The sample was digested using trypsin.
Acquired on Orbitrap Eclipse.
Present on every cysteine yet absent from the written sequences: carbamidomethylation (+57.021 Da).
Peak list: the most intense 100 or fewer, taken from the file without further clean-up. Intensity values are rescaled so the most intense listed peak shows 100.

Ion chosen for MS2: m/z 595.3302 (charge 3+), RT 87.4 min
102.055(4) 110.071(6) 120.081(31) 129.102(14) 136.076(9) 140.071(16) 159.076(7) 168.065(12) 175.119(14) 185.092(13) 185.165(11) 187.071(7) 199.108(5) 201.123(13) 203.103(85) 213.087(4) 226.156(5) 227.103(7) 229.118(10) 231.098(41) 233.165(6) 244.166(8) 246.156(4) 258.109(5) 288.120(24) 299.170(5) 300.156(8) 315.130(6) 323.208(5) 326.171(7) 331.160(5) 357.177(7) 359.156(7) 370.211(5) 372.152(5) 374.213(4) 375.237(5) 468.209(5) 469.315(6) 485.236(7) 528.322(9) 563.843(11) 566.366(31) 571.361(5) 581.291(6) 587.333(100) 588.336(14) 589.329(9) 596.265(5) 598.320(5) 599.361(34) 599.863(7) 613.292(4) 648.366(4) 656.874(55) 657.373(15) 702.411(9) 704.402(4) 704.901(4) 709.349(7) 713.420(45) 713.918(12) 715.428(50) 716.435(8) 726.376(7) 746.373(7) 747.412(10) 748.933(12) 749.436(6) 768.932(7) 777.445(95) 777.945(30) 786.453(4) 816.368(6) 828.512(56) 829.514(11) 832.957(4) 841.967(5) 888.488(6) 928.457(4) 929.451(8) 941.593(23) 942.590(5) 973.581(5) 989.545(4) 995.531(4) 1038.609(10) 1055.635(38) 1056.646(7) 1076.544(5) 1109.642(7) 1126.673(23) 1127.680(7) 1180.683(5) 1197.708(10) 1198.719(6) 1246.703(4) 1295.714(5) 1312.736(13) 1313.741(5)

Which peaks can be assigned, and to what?
imm. E at 102.055 | int. EG-CO at 159.076 | y1 at 175.119 | int. EG at 187.071 | int. LD-CO at 201.123 | a2 at 203.103 | b2-H2O at 213.087 | int. KP at 226.156 | int. LD at 229.118 | b2 at 231.098 | y2 at 246.156 | int. EGA at 258.109 | b3 at 288.120 | int. ANL at 299.170 | int. ALD at 300.156 | a4 at 331.160 | int. GALD at 357.177 | b4 at 359.156 | int. AANL at 370.211 | int. DAAN at 372.152 | int. NLLK at 469.315 | y9(2+) at 528.322 | y10(2+) at 563.843 | y5 at 587.333 | y5 M+1 at 588.336 | parent-H2O(3+) at 589.329 | y11(2+) at 599.361 | y11(2+) M+1 at 599.863 | y12-NH3(2+) at 648.366 | y12(2+) at 656.874 | y12(2+) M+1 at 657.373 | y13-NH3(2+) at 704.901 | y13(2+) at 713.420 | y13(2+) M+1 at 713.918 | y6 at 715.428 | y6 M+1 at 716.435 | y14(2+) at 748.933 | y14(2+) M+1 at 749.436 | y15-NH3(2+) at 768.932 | y15(2+) at 777.445 | y15(2+) M+1 at 777.945 | y7 at 828.512 | y7 M+1 at 829.514 | y16-H2O(2+) at 832.957 | y16(2+) at 841.967 | y8 at 941.593 | y8 M+1 at 942.590 | y9-NH3 at 1038.609 | y9 at 1055.635 | y9 M+1 at 1056.646 | y10-NH3 at 1109.642 | y10 at 1126.673 | y10 M+1 at 1127.680 | y11-NH3 at 1180.683 | y11 at 1197.708 | y11 M+1 at 1198.719 | y12-NH3 at 1295.714 | y12 at 1312.736 | y12 M+1 at 1313.741

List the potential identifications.
1. TEGALDAANLLKPMLAR - 99%

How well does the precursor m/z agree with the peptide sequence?
Calculation gives m/z 595.3293, hence an error of +1.4 ppm.

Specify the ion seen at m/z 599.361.
The peak at m/z 599.361 is assigned to y11(2+), which represents the last 11 residues (AANLLKPMLAR), charge 2+.

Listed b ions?
b2, b3 and b4.